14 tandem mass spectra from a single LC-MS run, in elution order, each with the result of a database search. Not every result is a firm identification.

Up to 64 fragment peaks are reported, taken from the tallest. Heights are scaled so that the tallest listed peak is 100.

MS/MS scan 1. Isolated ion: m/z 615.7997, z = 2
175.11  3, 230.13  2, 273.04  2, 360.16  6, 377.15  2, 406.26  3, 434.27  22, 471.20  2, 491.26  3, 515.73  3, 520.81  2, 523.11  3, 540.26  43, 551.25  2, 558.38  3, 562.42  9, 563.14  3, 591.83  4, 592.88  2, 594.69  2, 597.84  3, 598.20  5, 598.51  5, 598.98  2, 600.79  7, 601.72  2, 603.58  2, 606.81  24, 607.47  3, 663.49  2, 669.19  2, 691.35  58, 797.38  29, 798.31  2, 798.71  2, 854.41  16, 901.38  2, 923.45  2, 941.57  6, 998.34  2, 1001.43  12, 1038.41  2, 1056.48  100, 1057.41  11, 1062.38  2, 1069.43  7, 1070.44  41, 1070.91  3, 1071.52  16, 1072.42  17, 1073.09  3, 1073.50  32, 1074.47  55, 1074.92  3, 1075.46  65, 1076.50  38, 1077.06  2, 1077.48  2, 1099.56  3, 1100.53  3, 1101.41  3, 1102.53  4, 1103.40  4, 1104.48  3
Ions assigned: y_1 at 175.11, y_3-NH3 at 360.16, y_3 at 377.15, a_1 at 406.26, b_1 at 434.27, b_2 at 491.26, y_4 at 540.26, b_3 at 562.42, parent-H2O 2+ at 606.81, b_4 at 691.35, y_7 at 797.38, y_7 isotope at 798.31, b_5 at 854.41, b_6-H2O at 923.45, b_6 at 941.57, b_7 at 1056.48, b_7 isotope at 1057.41
Call: (tmtpro)-EGAEYSDR
Confidence in the match: 99%
Alternative assignments: -
Precursor error: -0.0 ppm; Intensity explained: 47%; Protein: Putative integral membrane protein (KY5_4295c, A0A291QCX0)

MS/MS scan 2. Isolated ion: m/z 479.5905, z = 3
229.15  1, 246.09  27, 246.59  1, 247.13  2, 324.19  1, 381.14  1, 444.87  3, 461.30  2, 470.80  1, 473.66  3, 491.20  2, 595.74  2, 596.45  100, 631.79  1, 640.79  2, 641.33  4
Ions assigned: y_2 at 246.09, b_8 2+ at 596.45
Call: (tmtpro)-ADRNPAFDAR
Confidence in the match: 99%
Alternative assignments: -
Precursor error: +0.3 ppm; Intensity explained: 83%; Protein: Cytochrome (KY5_6931, A0A291QJP6)

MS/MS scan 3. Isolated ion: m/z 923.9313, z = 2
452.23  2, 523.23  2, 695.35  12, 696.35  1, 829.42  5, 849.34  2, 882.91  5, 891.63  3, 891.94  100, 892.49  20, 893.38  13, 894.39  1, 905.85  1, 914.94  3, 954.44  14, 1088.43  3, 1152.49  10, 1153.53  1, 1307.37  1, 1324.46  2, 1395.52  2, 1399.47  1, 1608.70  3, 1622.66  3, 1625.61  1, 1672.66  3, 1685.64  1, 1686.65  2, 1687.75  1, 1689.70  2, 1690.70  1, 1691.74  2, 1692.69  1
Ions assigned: b_1 at 452.23, b_2 at 523.23, b_4 at 695.35, b_4 isotope at 696.35, y_8 at 893.38, y_8 isotope at 894.39, parent-H2O 2+ at 914.94, b_7 at 954.44, y_11 at 1152.49, y_11 isotope at 1153.53, y_14 at 1395.52, b_14 at 1672.66
Call: (tmtpro)-FAGDSGDGM(ox)QLTGDR
Confidence in the match: 90%
Alternative assignments: -
Precursor error: -0.4 ppm; Intensity explained: 29%

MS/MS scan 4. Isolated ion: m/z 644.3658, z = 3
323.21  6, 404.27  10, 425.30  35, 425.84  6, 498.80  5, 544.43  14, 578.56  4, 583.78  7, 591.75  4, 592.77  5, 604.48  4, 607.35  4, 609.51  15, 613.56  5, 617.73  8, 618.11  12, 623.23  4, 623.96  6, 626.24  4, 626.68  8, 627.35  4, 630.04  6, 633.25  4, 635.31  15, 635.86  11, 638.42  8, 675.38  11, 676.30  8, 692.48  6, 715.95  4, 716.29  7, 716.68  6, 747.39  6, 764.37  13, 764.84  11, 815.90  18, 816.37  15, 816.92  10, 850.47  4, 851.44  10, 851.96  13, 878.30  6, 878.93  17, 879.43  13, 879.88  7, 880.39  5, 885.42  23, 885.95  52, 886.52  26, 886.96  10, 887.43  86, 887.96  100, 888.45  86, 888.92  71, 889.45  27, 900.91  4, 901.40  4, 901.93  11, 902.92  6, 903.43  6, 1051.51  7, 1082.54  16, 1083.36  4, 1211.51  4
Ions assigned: b_1 at 404.27, y_4 2+ at 425.30, b_3-H2O at 544.43, y_7 2+ at 592.77, y_2 at 607.35, parent-H2O 3+ at 638.42, b_5 at 747.39, y_11 2+ at 764.37, b_11 2+ at 878.93, b_8 at 1082.54, b_8 isotope at 1083.36, b_9 at 1211.51
Call: (tmtpro)-VTGNAYGDEIK(tmtpro)R
Confidence in the match: 90%
Alternative assignments: -
Precursor error: -0.7 ppm; Intensity explained: 14%; Protein: D-alanyl-D-alanine carboxypeptidase (KY5_2768c, A0A291Q8D9)

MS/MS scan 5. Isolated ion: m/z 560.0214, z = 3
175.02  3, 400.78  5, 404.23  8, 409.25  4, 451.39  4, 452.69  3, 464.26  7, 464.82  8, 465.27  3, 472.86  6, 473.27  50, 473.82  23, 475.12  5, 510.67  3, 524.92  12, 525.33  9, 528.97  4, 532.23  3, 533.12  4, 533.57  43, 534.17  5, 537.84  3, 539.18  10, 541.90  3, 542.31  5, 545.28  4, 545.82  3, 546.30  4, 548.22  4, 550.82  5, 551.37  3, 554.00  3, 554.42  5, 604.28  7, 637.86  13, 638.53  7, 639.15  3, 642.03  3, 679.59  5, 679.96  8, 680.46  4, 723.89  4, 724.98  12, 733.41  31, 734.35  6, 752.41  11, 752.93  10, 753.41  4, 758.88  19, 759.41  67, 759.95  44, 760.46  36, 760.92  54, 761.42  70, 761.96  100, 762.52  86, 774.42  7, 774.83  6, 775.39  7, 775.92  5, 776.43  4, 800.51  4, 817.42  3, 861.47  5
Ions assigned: y_1 at 175.02, b_1 at 404.23, y_4 2+ at 409.25, y_5 2+ at 473.27, y_6 2+ at 537.84, b_3 at 604.28, y_8 2+ at 637.86, b_4 at 733.41, b_4 isotope at 734.35, b_8 2+ at 752.41, y_4 at 817.42, b_5 at 861.47
Call: (tmtpro)-VSLEQPLK(tmtpro)R
Confidence in the match: 90%
Alternative assignments: -
Precursor error: -0.6 ppm; Intensity explained: 16%; Protein: Desferrioxamine E transporter (KY5_1689, A0A291Q5E7)

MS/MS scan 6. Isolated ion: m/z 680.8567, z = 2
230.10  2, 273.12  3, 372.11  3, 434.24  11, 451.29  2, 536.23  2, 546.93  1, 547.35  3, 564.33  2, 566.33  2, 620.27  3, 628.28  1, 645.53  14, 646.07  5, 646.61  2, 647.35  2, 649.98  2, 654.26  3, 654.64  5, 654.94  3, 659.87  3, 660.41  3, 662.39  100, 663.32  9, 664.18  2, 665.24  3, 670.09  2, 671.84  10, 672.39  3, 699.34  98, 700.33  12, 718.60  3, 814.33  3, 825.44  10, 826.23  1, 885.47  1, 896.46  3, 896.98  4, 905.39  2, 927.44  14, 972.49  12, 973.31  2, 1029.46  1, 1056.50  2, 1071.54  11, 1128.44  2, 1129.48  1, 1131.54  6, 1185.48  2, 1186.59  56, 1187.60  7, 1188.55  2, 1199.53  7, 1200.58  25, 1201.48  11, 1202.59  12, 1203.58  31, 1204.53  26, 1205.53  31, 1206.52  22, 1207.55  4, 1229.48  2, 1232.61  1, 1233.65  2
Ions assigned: y_2-NH3 at 273.12, y_3-NH3 at 372.11, b_1 at 434.24, y_4 at 536.23, b_2 at 547.35, b_3 at 662.39, b_3 isotope at 663.32, parent-H2O 2+ at 671.84, y_5 at 699.34, y_5 isotope at 700.33, y_6 at 814.33, b_4 at 825.44, y_7 at 927.44, b_5 at 972.49, b_5 isotope at 973.31, b_6 at 1071.54, b_7 at 1186.59, b_7 isotope at 1187.60
Call: (tmtpro)-ELDYFVDR
Confidence in the match: 99%
Alternative assignments: -
Precursor error: -0.5 ppm; Intensity explained: 58%; Protein: Peptidyl-tRNA hydrolase (pth, A0A291QA45)

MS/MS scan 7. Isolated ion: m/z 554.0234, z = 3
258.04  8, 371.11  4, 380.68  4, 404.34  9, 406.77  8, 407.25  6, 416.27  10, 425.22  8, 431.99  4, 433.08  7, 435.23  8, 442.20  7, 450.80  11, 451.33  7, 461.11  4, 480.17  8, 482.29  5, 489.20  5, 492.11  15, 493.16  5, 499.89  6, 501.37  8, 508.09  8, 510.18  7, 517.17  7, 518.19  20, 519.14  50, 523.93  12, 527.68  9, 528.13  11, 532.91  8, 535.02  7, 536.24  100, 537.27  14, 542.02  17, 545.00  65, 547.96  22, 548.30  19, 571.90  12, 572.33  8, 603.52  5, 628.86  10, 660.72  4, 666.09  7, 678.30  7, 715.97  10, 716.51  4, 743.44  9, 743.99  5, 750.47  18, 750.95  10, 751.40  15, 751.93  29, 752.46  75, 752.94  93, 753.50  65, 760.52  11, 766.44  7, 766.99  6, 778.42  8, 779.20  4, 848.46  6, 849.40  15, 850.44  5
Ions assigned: b_1 at 404.34, y_5 2+ at 450.80, b_7 2+ at 527.68, parent-H2O 3+ at 548.30, y_7 2+ at 572.33, y_8 2+ at 628.86, b_8 2+ at 743.44, b_4 at 760.52
Call: (tmtpro)-VLGWPPVK(tmtpro)R
Confidence in the match: 90%
Alternative assignments: -
Precursor error: +0.1 ppm; Intensity explained: 9%; Protein: Ferritin-like domain-containing protein (KY5_1501c, A0A291Q489)

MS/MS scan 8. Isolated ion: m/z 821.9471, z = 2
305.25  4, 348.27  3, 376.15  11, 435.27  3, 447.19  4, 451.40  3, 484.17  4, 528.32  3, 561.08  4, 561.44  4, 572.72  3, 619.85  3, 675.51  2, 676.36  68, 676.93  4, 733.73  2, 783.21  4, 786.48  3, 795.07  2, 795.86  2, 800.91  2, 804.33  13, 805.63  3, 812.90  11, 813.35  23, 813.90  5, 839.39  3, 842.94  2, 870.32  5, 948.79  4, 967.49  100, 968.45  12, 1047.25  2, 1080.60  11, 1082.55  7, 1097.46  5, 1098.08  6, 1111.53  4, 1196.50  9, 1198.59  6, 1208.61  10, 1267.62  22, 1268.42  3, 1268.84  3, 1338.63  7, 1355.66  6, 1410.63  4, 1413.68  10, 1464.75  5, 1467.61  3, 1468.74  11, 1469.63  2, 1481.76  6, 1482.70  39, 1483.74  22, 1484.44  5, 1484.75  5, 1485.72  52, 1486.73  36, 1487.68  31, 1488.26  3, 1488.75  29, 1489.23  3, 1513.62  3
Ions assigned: a_1 at 348.27, b_1 at 376.15, y_3 at 435.27, b_2 at 447.19, b_3 at 561.44, y_5 or b_4 at 676.36, b_6-H2O at 786.48, b_6 at 804.33, parent-H2O 2+ at 812.90, y_6 at 839.39, y_8 at 967.49, y_8 isotope at 968.45, b_8 at 1080.60, y_9 at 1082.55, y_10 at 1196.50, b_9 at 1208.61, y_11 at 1267.62, y_11 isotope at 1268.42, b_10-NH3 at 1338.63, b_10 at 1355.66, b_11 at 1468.74, b_11 isotope at 1469.63
Call: (tmtpro)-AANDGAYLQFLR
Confidence in the match: 99%
Alternative assignments: -
Precursor error: -0.2 ppm; Intensity explained: 47%

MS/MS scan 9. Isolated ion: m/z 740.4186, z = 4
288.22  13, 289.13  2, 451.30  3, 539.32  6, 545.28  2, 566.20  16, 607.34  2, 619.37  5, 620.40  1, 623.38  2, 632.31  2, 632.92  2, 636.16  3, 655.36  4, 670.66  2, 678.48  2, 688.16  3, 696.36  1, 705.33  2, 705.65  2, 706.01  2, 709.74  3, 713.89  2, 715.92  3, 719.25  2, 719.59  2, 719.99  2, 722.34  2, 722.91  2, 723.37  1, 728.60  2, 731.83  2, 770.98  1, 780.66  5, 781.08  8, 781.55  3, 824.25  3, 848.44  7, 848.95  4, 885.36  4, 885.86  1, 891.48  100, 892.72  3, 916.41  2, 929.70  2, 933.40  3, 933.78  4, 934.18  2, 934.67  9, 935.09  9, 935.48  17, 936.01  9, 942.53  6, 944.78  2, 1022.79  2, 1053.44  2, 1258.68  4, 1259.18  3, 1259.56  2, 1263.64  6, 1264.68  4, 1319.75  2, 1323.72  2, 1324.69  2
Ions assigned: y_2 at 288.22, y_12 3+ or b_10 3+ at 566.20, y_5 at 619.37, y_5 isotope at 620.40, b_16 3+ at 781.08, b_19 3+ at 891.48, b_6 at 916.41, y_9 at 1053.44
Call: (tmtpro)-GRGELVFTVK(tmtpro)PLGYVDESDIR
Confidence in the match: 99%
Alternative assignments: -
Precursor error: -0.6 ppm; Intensity explained: 44%; Protein: phospholipase C (KY5_5660, A0A291QGJ5)

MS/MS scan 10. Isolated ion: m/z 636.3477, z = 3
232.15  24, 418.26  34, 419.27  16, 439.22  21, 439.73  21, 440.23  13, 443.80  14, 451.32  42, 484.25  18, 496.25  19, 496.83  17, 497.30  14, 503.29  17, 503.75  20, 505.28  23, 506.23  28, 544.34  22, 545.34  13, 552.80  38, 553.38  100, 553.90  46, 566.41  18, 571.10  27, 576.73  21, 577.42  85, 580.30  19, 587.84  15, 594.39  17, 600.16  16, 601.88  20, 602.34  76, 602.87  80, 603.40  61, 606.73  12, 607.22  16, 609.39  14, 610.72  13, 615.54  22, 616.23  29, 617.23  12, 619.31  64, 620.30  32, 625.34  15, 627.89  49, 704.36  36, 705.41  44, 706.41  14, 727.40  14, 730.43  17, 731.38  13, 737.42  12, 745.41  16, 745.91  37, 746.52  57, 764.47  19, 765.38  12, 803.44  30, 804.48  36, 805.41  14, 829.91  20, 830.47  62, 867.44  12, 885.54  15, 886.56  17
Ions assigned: y_2 at 232.15, y_3 at 418.26, b_7 2+ at 496.25, y_4 at 505.28, b_8 2+ at 552.80, b_9 2+ at 602.34, y_6 at 704.36, b_12 2+ at 745.91, b_5 at 764.47, y_7 at 803.44, b_14 2+ at 867.44
Call: (tmtpro)-GTTEAINLVAQSWGR
Confidence in the match: 90%
Alternative assignments: -
Precursor error: -1.1 ppm; Intensity explained: 19%; Protein: cysteine desulfurase (KY5_2745, A0A291Q8G7)

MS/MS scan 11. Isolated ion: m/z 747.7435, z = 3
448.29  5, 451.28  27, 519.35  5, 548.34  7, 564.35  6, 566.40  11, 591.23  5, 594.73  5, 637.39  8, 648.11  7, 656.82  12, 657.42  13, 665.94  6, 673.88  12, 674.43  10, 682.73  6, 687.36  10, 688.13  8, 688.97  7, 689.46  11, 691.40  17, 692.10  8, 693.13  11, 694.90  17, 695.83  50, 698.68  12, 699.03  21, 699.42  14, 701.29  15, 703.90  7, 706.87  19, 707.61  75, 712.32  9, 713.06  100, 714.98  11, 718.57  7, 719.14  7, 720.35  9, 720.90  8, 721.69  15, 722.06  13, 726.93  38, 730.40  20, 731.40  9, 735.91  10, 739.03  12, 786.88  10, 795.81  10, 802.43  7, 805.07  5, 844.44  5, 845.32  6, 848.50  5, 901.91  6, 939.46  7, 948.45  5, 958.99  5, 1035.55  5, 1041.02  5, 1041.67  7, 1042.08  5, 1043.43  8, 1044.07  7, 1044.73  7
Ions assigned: b_2-H2O at 548.34, b_2 at 566.40, y_11 2+ at 648.11, y_6 at 689.46, b_4 or b_10 2+ at 720.35, y_7 at 802.43, b_5 at 848.50, y_8 at 939.46
Call: (tmtpro)-M(ox)NPGQVLEIHLGWLASR
Confidence in the match: 70%
Alternative assignments: -

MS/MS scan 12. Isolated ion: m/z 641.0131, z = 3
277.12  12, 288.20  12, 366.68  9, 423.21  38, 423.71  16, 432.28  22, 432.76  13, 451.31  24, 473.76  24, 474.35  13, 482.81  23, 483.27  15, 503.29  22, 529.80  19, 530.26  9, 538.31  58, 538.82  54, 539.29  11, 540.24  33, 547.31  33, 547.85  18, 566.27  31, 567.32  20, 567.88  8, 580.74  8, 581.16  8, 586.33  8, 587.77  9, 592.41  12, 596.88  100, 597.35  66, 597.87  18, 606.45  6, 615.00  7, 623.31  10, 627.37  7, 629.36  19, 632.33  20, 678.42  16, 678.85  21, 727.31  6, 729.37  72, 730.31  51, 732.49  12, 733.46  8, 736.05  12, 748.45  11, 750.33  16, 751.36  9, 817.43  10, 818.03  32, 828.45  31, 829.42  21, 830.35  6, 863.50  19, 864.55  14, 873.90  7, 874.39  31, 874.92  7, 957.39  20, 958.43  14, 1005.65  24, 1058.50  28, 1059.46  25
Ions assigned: y_2 at 288.20, y_3 at 451.31, b_7-H2O 2+ at 473.76, b_7 2+ at 482.81, y_8 2+ at 529.80, b_8-H2O 2+ at 538.31, b_8 2+ at 547.31, y_4 at 566.27, y_9 2+ at 586.33, b_3 at 592.41, b_9 2+ at 596.88, b_10 2+ at 678.85, y_5 at 729.37, b_5-H2O at 732.49, b_11 2+ at 736.05, b_5 at 750.33, b_5 isotope at 751.36, b_12 2+ at 817.43, y_6 at 828.45, y_6 isotope at 829.42, b_6 at 863.50, b_13 2+ at 874.39, y_7 at 957.39, y_7 isotope at 958.43, y_8 at 1058.50
Call: (tmtpro)-STVGTITEVYDYLR
Confidence in the match: 99%
Alternative assignments: -
Precursor error: +0.5 ppm; Intensity explained: 49%; Protein: UvrABC system protein A (uvrA, A0A291Q5X3)

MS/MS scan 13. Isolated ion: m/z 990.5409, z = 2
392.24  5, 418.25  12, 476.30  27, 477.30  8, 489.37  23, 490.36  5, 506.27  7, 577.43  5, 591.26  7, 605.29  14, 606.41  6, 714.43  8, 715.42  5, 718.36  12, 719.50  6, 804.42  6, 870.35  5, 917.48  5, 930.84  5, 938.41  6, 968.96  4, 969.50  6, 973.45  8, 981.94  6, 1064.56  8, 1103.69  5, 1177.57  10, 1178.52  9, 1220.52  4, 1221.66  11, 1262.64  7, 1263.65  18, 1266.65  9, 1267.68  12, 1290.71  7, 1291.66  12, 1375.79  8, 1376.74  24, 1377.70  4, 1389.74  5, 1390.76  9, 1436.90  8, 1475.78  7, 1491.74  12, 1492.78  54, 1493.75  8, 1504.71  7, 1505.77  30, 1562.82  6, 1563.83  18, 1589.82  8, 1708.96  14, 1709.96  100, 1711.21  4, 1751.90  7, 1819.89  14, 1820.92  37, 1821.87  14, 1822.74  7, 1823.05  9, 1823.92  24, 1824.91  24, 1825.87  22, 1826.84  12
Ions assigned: b_1 at 392.24, y_4 at 476.30, y_4 isotope at 477.30, b_2-NH3 at 489.37, b_2-NH3 isotope at 490.36, b_2 at 506.27, a_3 at 577.43, y_5 at 591.26, b_3 at 605.29, b_3 isotope at 606.41, b_4 at 718.36, b_4 isotope at 719.50, y_9-H2O at 969.50, b_7 at 1064.56, b_8 at 1177.57, b_8 isotope at 1178.52, b_9 at 1290.71, y_12 at 1375.79, b_10 at 1389.74, b_11 at 1504.71
Call: (tmtpro)-SNVLC(cam)DALLVDTISR
Confidence in the match: 99%
Alternative assignments: -
Precursor error: -0.5 ppm; Intensity explained: 23%

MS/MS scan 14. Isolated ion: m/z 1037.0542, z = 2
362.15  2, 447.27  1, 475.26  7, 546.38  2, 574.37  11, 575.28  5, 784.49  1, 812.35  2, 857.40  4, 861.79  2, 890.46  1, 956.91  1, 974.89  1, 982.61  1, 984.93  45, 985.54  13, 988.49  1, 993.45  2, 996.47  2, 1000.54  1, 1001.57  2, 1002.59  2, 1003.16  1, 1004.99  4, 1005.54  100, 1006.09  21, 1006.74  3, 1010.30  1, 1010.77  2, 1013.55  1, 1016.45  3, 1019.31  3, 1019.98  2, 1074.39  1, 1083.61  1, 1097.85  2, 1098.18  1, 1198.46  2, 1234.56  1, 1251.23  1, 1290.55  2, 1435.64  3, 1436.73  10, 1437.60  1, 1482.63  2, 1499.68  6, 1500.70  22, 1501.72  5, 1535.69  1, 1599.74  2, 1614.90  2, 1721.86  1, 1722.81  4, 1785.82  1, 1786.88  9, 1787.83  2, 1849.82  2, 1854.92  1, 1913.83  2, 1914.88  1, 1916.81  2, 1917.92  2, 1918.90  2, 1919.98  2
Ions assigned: b_1 at 362.15, b_2 at 475.26, a_3 at 546.38, b_3 at 574.37, b_3 isotope at 575.28, y_13-NH3 at 1482.63, y_13 at 1499.68
Call: (tmtpro)-GLVPLSEM(ox)FGYVGDLR
Confidence in the match: 90%
Alternative assignments: -
Precursor error: +0.1 ppm; Intensity explained: 10%; Protein: Elongation factor G (fusA, A0ABY3WDV1)

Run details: Source organism: Streptomyces formicae. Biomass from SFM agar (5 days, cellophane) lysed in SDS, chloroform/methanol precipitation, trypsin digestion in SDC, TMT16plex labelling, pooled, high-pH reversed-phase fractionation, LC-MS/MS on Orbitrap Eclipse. Cleaved with trypsin. Instrument: Orbitrap Eclipse, CID. MS2 resolution: low (0.5 m/z tolerance).